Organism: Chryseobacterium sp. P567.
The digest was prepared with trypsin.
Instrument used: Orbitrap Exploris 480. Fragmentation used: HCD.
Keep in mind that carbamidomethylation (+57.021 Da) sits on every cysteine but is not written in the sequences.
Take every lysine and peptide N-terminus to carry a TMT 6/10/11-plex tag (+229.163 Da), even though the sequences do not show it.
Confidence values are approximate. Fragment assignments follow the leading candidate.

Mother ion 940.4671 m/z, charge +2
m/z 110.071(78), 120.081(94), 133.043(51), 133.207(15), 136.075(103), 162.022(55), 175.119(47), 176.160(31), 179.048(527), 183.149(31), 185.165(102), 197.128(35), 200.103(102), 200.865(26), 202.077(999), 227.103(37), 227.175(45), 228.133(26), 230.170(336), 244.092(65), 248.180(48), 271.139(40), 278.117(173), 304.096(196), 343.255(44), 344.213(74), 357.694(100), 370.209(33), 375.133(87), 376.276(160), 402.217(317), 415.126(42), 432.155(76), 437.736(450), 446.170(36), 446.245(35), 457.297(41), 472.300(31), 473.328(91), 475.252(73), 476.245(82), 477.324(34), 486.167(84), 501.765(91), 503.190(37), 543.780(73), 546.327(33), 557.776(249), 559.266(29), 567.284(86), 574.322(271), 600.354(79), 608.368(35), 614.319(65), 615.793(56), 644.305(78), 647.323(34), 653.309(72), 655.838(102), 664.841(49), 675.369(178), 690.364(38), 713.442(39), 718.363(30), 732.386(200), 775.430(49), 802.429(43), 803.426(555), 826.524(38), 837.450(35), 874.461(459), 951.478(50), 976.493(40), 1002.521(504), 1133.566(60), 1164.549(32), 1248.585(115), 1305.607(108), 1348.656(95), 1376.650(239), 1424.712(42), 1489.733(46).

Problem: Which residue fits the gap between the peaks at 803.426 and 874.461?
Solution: Measured gap 71.035 versus residue mass 71.037: a match to alanine (A).

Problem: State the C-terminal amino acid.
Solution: The residue is cysteine (C).

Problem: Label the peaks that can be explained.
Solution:
  133.043 imm. C(cam)
  179.048 y1
  200.103 internal GAA
  230.170 cleaved tag
  244.092 internal DGA
  271.139 internal AAQ
  278.117 y2
  304.096 internal MDG
  344.213 b1
  375.133 internal QMD
  432.155 internal QMDG
  446.170 internal AQMD
  475.252 b2
  546.327 a3
  574.322 b3
  675.369 b4
  732.386 b5
  775.430 a6
  803.426 b6
  874.461 b7
  1002.521 b8
  1133.566 b9
  1248.585 b10
  1305.607 b11
  1348.656 a12
  1376.650 b12
  1489.733 b13

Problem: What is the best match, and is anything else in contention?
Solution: NMVTGAAQMDGAILVC
Assignment confidence: confident

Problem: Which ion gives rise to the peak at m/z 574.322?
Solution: Assignment for m/z 574.322: b3, i.e. the first 3 residues (NMV), charge 1+.